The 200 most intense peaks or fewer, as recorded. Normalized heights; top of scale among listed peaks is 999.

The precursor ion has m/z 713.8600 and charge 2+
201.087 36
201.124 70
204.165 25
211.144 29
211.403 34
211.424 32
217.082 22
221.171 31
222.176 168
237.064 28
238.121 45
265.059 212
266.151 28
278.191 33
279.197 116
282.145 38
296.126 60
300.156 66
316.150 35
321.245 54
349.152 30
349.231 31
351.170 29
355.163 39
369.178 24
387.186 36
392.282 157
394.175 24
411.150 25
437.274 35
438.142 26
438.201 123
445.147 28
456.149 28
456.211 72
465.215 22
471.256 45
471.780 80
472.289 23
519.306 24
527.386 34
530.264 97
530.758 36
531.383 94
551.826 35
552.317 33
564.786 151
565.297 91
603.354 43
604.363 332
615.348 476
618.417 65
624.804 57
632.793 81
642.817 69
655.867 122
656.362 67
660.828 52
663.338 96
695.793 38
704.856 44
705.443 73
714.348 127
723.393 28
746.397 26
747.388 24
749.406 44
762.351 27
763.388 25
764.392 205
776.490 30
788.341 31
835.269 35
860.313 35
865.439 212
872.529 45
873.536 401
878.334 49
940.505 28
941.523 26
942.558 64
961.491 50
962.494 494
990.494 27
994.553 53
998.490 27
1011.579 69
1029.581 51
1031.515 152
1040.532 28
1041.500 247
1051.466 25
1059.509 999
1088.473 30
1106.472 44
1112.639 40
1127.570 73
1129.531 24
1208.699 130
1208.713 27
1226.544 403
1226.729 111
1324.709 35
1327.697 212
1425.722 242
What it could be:
1. TPTSS[+79.9663]PASSPLVAK[+4.0251] - confident
Elemental formula: C58H96[2H]4N15O24P
Calculated mass: 1425.7054 Da
Precursor error: +0.0 ppm
Matched intensity: 19%
Bond coverage: 10 of 13
From protein: Ribosomal RNA processing protein 1 homolog B (RRP1B, Q14684)
Position in protein: 728-741
Order not fixed by the main ion series: P2-T3, P10-L11, A13-K14
Fragment matches: 222.176 y2+, 321.245 y3+, 531.383 y5+, 618.417 y6+, 705.443 y7+, 776.490 y8+, 873.536 y9+, 437.274 y9++, 1040.532 y10+, 1127.570 y11+, 663.338 y13++, 300.156 b3+, 387.186 b4+, 1106.472 b11+, 204.165 y2-H2O+, 942.558 y10-H3PO4+, 471.780 y10-H3PO4++, 1029.581 y11-H3PO4+, 282.145 b3-H2O+, 369.178 b4-H2O+, 456.211 b5-H3PO4+, 878.334 b9-H2O+, 1088.473 b11-H2O+, 704.856 precursor-H2O++, 472.289 y10-H3PO4++ 13C

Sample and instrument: Taxon: Homo sapiens. The peptides result from digestion with trypsin. The data come from Q Exactive HF-X. The software merged each recognised isotope cluster into one peak at charge 1.